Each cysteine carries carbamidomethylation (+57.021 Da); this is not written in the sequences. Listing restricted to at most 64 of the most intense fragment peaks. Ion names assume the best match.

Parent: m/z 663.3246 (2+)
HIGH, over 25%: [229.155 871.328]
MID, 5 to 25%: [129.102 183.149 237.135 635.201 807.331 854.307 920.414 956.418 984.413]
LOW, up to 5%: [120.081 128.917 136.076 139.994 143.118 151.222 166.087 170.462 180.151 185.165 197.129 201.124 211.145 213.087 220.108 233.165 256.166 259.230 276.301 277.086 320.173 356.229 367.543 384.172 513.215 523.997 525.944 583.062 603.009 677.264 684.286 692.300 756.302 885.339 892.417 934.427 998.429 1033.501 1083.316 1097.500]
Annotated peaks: y2-H2O 211.145, y2 229.155, b2 237.135, internal M[Oxidation]E 277.086, b3-CH4SO 320.173, b3 384.172, b4 513.215, b6-CH4SO 692.300, b6 756.302, b7-CH4SO 807.331, b7-NH3 854.307, b7 871.328, b8-CH4SO 920.414, a8 956.418, b8 984.413, b9-CH4SO 1033.501, b9 1097.500
Best candidate: VHM[Oxidation]ENEDILPL
Estimated probability: 99%
Not ruled out: none found
Formula: C57H92N14O20S
Calculated mass: 1324.6333 Da
Precursor mass error: +1.0 ppm
Matched intensity: 73%
Cleavages seen: 7 of 10
Source protein: Vitellogenin-2 (vit-2, P05690)
Neutral mass: 1324.635 Da
Order not fixed by the main ion series: V1-H2, N5-E6, P10-L11

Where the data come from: Biological source: Caenorhabditis elegans. Conditions of this sample: strain: syp-4::ha(ie29); gfp::cosa-1(meIs8); genotype: HA-tagged SYP-4, GFP-tagged COSA-1; material: meiotic nuclei from germline; time: young adult (48 hours after L1); medium: peptone-enriched nematode growth medium with E. coli OP50; treatment: bait: anti-HA antibody (SYP-4::HA); extract: anti-HA immunoprecipitation, in-gel digestion. Peptides were produced with chymotrypsin as the protease.